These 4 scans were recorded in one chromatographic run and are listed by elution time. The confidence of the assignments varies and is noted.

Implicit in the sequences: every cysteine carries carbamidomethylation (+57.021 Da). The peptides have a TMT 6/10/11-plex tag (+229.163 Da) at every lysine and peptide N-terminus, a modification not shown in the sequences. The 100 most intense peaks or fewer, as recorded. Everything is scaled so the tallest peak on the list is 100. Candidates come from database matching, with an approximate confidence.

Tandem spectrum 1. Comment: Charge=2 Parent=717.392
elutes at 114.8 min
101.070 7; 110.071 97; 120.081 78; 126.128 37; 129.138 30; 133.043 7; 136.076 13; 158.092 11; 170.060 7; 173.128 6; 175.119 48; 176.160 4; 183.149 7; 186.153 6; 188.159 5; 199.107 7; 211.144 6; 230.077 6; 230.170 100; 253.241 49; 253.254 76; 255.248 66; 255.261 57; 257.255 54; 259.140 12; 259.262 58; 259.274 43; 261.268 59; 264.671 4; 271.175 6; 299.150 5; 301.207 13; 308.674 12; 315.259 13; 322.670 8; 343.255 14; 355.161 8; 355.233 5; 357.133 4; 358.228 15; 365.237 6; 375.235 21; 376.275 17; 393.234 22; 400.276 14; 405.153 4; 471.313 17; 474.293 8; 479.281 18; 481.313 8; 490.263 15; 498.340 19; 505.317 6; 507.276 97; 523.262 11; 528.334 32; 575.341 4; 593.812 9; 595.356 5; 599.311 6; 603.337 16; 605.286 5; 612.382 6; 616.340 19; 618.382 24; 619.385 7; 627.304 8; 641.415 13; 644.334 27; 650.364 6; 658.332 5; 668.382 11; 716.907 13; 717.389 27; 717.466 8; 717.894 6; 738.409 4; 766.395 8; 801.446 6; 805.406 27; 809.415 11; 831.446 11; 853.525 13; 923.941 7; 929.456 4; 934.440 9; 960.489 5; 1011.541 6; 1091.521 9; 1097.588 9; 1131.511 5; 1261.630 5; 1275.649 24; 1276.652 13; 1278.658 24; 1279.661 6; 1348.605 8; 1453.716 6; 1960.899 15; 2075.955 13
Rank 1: IMEYYEK (0.75)
Measured neutral mass: 1432.769 Da
Ions assigned:
- reporter, 126.128
- reporter, 129.138
- imm. Y, 136.076
- whole tag, 230.170
- a1, 315.259
- b1, 343.255
- y1, 376.275
- b2, 474.293
- y2, 505.317
- a3, 575.341
- b3, 603.337
- y3-H2O, 650.364
- y3, 668.382
- precursor^2, 717.389
- precursor^2 isotope, 717.894
- a4, 738.409
- b4, 766.395
- y4, 831.446
- b5, 929.456
- y5, 960.489
- y6, 1091.521
Probable second peptide in the scan: YNHFNDGGDFGCREDQINPLLR, charge 4, m/z 717.34; its peaks: y1 175.119, y4 498.340, b2 507.276, y5 612.382, b3 644.334, y7 853.525, y9 1097.588, y18 2075.955

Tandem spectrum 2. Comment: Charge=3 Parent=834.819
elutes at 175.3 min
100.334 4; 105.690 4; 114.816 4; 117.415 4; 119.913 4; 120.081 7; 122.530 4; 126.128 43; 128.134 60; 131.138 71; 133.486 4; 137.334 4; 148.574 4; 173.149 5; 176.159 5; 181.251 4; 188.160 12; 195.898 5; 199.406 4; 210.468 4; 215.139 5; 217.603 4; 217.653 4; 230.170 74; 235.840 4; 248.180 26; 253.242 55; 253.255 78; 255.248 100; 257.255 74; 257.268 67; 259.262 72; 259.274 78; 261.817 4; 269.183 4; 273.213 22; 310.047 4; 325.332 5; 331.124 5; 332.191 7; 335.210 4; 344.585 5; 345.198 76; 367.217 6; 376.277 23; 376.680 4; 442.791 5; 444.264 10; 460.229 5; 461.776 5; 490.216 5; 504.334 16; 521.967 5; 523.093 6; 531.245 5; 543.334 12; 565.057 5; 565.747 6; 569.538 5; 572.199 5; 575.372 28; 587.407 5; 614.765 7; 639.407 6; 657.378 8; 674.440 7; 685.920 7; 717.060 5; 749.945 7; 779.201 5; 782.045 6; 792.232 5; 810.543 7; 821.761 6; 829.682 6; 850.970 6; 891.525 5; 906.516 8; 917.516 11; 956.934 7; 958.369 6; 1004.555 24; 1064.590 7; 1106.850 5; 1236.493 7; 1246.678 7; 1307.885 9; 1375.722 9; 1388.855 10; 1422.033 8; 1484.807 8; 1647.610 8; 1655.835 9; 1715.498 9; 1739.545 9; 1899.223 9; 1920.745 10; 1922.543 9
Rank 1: no peptide assigned
Measured neutral mass: 2501.435 Da

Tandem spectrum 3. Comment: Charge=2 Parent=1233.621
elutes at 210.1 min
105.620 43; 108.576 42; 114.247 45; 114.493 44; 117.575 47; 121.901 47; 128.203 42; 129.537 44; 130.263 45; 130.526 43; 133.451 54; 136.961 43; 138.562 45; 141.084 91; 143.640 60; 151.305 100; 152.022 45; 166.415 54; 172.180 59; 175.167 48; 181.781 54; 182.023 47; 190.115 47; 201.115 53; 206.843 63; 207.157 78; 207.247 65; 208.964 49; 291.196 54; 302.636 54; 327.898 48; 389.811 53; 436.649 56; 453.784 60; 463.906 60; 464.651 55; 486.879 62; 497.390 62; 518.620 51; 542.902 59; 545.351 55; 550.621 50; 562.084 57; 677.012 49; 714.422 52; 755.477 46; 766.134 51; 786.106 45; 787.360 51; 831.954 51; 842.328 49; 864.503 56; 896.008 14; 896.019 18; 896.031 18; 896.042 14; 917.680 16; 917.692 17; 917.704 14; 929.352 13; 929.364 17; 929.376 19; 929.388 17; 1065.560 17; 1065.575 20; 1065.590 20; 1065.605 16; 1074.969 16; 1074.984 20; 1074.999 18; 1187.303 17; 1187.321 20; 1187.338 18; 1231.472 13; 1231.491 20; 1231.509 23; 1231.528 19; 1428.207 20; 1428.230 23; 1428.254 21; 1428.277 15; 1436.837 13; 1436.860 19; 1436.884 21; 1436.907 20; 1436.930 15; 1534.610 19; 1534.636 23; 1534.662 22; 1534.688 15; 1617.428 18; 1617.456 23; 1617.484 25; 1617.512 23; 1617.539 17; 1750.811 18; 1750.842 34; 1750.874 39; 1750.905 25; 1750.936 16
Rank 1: no peptide assigned
Measured neutral mass: 2465.227 Da

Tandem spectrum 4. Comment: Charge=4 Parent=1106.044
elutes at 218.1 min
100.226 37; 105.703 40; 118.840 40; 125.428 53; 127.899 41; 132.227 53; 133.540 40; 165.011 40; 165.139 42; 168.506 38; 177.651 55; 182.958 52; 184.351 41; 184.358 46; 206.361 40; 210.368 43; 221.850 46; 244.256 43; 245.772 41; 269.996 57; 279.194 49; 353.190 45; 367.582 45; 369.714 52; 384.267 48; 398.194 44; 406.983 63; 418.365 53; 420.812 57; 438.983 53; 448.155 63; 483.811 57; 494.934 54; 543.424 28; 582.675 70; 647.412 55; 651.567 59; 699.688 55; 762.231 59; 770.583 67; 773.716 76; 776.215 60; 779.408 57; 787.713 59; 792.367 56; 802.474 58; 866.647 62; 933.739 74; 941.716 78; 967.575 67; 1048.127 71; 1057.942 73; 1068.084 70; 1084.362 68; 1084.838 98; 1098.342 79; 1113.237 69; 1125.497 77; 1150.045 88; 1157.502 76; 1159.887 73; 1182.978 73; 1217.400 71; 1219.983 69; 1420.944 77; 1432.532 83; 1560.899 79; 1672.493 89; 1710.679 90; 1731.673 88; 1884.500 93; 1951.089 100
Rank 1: not identified
Measured neutral mass: 4420.147 Da

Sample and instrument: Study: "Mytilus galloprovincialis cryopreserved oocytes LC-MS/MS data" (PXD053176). Sampled organism(s): Mytilus galloprovincialis. Experimental condition: material: oocytes; multiplexed conditions: seawater control, DMSO 1.5 M, ethylene glycol 1.5 M, each cryoprotectant with flash freezing or monitored slow freezing; fraction: 4. The proteins were cleaved with trypsin. Spectra were acquired on LTQ Orbitrap Elite.